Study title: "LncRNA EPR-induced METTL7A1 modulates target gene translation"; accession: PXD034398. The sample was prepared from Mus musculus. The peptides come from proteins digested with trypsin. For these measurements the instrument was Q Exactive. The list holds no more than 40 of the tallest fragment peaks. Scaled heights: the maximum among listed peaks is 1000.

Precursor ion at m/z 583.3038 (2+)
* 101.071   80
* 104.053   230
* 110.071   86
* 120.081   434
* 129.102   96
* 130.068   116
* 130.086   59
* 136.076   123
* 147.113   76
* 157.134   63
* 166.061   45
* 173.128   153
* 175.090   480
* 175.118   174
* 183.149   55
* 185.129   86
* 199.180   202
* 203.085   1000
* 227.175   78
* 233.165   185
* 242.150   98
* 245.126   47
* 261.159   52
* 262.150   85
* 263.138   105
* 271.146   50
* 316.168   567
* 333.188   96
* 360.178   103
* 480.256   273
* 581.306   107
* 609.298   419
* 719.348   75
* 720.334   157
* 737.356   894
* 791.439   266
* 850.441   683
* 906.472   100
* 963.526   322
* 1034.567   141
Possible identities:
1) MALLQEFASR, almost certain
PTMs: none
Elemental formula: C51H84N14O15S
Calculated monoisotopic mass: 1164.5961 Da
Error: -2.6 ppm
Share of listed intensity explained: 80%
Species: Mus musculus
Precursor neutral mass: 1164.593 Da
Order not fixed by the main ion series: none
Identified fragments: 101.071 [imm Q], 104.053 [imm M], 120.081 [imm F], 157.134 [internal AL-CO], 175.090 [a2], 175.118 [y1], 185.129 [internal AL], 199.180 [internal LL-CO], 203.085 [b2], 227.175 [internal LL], 242.150 [internal LQ], 245.126 [y2-NH3], 262.150 [y2], 316.168 [b3], 333.188 [y3], 360.178 [y6-H2O++], 480.256 [y4], 609.298 [y5], 719.348 [y6-H2O], 720.334 [y6-NH3], 737.356 [y6], 850.441 [y7], 963.526 [y8], 1034.567 [y9]